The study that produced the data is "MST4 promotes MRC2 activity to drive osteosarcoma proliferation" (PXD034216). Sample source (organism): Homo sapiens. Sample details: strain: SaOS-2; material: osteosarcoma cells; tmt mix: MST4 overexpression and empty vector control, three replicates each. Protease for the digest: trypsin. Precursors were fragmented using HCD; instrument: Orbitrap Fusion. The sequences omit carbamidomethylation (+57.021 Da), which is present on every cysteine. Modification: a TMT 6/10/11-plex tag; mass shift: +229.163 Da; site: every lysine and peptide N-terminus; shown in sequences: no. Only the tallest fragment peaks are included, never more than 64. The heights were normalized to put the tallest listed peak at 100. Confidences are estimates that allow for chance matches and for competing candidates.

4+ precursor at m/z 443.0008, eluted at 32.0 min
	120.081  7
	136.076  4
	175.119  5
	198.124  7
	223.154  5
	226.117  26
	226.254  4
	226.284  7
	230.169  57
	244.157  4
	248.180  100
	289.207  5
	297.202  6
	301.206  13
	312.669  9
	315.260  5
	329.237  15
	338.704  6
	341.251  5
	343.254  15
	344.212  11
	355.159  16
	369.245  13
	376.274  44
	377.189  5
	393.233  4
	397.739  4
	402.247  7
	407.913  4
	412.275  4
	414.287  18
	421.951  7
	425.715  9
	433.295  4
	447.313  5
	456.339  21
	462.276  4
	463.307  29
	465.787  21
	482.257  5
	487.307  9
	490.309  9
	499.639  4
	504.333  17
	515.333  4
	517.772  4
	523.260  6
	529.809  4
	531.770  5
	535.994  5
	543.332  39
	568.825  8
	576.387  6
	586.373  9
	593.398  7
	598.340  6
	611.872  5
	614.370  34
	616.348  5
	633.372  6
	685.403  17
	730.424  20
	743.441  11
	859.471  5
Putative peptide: AIEAAPQEPEQK
Certainty: confident
Other candidates: none found
Formula: C72[13C]8H131N17[15N]2O25; Monoisotopic mass: 1767.9773 Da; Precursor neutral mass: 1767.974 Da
Marked peaks: 376.274 -> y1, 504.333 -> y2, 633.372 -> y3, 730.424 -> y4, 859.471 -> y5, 301.206 -> b1, 414.287 -> b2, 543.332 -> b3, 614.370 -> b4, 685.403 -> b5, 487.307 -> y2-NH3, 244.157 -> y2-NH3^2, 616.348 -> y3-NH3, 515.333 -> a3, 586.373 -> a4, 355.159 -> internal PQE, 230.169 -> tag ion